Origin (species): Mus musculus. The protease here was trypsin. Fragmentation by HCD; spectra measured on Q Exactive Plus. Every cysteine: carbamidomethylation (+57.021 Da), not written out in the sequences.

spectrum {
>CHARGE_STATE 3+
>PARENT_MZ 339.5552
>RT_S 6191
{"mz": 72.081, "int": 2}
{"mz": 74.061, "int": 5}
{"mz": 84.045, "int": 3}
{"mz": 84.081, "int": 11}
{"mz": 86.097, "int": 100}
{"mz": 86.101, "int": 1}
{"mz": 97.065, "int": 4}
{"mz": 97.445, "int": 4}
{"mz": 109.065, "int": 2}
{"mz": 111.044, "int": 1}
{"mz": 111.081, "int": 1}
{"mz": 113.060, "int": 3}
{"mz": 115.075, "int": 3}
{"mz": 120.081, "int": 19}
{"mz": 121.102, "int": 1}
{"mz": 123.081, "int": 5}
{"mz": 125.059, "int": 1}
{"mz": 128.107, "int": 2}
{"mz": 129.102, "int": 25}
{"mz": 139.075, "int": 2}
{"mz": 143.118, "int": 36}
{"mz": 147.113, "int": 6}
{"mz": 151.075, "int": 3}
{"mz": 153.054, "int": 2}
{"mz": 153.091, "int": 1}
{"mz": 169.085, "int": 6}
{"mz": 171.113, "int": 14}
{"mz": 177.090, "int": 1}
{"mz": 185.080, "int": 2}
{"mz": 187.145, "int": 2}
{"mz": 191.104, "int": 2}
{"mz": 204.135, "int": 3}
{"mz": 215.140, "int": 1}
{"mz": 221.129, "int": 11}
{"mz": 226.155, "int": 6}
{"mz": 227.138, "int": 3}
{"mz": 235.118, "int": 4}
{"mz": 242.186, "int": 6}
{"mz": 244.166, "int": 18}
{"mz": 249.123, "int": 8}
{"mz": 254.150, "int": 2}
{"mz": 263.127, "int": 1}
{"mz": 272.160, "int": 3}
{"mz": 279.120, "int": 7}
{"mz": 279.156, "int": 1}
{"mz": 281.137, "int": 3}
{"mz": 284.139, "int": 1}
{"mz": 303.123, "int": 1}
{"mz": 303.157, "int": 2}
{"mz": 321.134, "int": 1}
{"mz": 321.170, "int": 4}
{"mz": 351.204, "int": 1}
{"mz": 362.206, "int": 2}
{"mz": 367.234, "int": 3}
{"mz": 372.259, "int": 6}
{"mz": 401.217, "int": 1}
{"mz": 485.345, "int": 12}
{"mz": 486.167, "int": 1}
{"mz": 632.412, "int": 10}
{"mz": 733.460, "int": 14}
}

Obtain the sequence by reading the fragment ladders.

Taking the precursor at m/z 339.5552 with its charge of 3+, we get a neutral mass of 1015.644 Da.

y-ion ladder, read starting at the C-terminus, from H2O plus a proton (19.018):
y1 147.113: +128.095 = K
y2 244.166: +97.053 = P
y3 372.259: +128.093 = K
y4 485.345: +113.086 = L/I
y5 632.412: +147.067 = F
y6 733.460: +101.048 = T
MH+ - last y ion: 283.19 = a stretch that the mass alone does not identify

Sequence with mass gaps: [283.19 Da]TFLKPK. Mass does not tell L from I, so L stands for either.

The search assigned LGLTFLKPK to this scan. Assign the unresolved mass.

283.19 = LGL (calculated 283.190)
Peptide mass: 1015.643 Da (calculated).

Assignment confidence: near certain, 99%
Assigned peaks:
147.113: y1+
74.061: y1++
244.166: y2+
372.259: y3+
485.345: y4+
632.412: y5+
733.460: y6+
367.234: y6++
171.113: b2+
129.102: y1-H2O+
226.155: y2-H2O+
227.138: y2-NH3+
143.118: a2+
187.145: internal LT-CO
215.140: internal LT
221.129: internal TF-CO
242.186: internal LK
249.123: internal TF
254.150: internal GLT-H2O
272.160: internal GLT
362.206: internal LTF
84.081: imm. K-NH3
86.097: imm. L/I
120.081: imm. F